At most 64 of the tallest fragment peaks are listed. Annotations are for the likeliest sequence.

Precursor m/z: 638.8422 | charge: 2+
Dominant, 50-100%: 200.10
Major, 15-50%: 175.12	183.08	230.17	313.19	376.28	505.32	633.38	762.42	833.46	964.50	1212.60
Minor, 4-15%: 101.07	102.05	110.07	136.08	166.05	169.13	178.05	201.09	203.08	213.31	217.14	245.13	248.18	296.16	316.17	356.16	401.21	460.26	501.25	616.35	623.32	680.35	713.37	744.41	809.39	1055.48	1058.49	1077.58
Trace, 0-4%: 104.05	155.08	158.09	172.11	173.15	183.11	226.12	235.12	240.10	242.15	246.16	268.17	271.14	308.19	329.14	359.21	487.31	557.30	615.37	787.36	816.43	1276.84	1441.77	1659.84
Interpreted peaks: 376.28 -> y1 +K(+229.16), 505.32 -> y2 +E, 633.38 -> y3 +Q, 762.42 -> y4 +E, 833.46 -> y5 +A, 964.50 -> y6 +M, 1077.58 -> y7 +L, 200.10 -> b2 +AQ, 313.19 -> b3 +L, 487.31 -> y2-H2O, 615.37 -> y3-H2O, 616.35 -> y3-NH3, 744.41 -> y4-H2O, 816.43 -> y5-NH3, 183.08 -> b2-NH3, 296.16 -> b3-NH3, 172.11 -> a2, 201.09 -> int(AE), 203.08 -> int(MA), 217.14 -> int(LM-CO), 242.15 -> int(QL), 245.13 -> int(LM), 316.17 -> int(LMA), 329.14 -> int(AEQ), 101.07 -> Imm-Q, 102.05 -> Imm-E, 104.05 -> Imm-M, 230.17 -> intact tag
Ranking:
1. AQLMAEQEK(+229.16)	confident, 99%
Modified residues: a TMT 6/10/11-plex tag on K9; Elemental formula: C51[13C]4H94N13[15N]O18S; Calculated monoisotopic mass: 1275.6696 Da; Cleavages seen: 7 of 8; From protein: Guanylate-binding protein 2 (GBP2, P32456); Taxon: Homo sapiens; Stretches of unproven order: A1-Q2

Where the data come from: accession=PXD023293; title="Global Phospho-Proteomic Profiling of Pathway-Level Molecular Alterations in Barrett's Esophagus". The sample is from Homo sapiens. Recorded for this sample: material: esophageal biopsy; multiplexed: Barrett's esophagus, paired adjacent normal and non-Barrett's control biopsies. Proteins were proteolysed with trypsin. Note that the instrument was Q Exactive HF-X. Where isotope peaks gave a fragment's charge, it was converted to its singly charged m/z.